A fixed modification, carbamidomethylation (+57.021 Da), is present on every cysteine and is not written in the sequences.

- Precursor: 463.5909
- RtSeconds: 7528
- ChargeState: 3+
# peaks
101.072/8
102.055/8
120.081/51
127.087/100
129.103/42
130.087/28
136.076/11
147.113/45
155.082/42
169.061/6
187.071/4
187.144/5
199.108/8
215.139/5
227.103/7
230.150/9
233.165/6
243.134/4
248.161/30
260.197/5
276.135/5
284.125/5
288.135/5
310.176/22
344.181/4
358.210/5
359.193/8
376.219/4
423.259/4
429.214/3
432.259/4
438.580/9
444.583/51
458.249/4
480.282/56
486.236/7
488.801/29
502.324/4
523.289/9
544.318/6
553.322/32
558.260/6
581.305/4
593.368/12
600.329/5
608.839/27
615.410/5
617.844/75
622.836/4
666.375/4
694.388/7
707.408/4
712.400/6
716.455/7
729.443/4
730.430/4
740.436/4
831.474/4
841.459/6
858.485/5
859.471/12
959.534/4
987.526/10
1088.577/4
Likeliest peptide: GPEELRALFQTK (very strong)
Modifications: none
Calculated monoisotopic mass: 1387.7460 Da
Share of listed intensity explained: 73%
Protein match: Thiosulfate sulfurtransferase (TST, Q16762)
Taxon: Homo sapiens
Interpreted peaks:
imm(Q): 101.072
imm(E): 102.055
imm(F): 120.081
a2: 127.087
y1-H2O: 129.103
y1-NH3: 130.087
y1: 147.113
b2: 155.082
int. PE-CO: 199.108
int. EL-CO: 215.139
int. PE: 227.103
y2-H2O: 230.150
int. EL: 243.134
y2: 248.161
int. FQ: 276.135
b3: 284.125
y5-NH3++: 310.176
y3-H2O: 358.210
y3-NH3: 359.193
y3: 376.219
y7++: 432.259
y11+++: 444.583
y8++: 488.801
y4: 523.289
y9-H2O++: 544.318
y9++: 553.322
y10-H2O++: 608.839
y10++: 617.844
y11++: 666.375
y6: 707.408

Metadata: This one is from Homo sapiens. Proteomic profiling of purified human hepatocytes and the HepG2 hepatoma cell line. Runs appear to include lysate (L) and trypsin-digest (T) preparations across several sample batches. Sample details: method: Q Exactive, LC-MS/MS. The protease here was trypsin. Fragmentation was done with HCD.